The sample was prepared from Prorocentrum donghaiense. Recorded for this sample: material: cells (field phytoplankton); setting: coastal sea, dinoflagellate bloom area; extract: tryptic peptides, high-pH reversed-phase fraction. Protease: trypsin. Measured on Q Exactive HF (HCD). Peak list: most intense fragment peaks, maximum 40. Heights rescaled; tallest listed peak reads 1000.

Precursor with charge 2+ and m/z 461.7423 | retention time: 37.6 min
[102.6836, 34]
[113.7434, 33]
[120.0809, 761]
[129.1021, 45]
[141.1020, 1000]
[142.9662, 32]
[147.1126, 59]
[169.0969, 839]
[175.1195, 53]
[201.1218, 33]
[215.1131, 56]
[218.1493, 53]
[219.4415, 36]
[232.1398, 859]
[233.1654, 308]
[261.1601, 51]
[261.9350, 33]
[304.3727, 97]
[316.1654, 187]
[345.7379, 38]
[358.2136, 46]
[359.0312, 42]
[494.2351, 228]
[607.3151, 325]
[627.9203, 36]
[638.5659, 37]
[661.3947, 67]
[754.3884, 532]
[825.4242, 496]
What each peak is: 175.1195: y1 +R | 232.1398: y2 +G | 494.2351: y4 +FD | 607.3151: y5 +L | 754.3884: y6 +F | 825.4242: y7 +A | 169.0969: b2 +PA | 316.1654: b3 +F | 215.1131: y2-NH3 | 141.1020: a2 | 233.1654: int. FL-CO | 261.1601: int. FL | 120.0809: imm(F)
Possible sequences:
- PAFLFDGR 0.99
Modifications: none
Molecular formula: C44H63N11O11
Intensity explained: 89%
Neutral mass: 921.470 Da
Residues the ladder does not order: F5-D6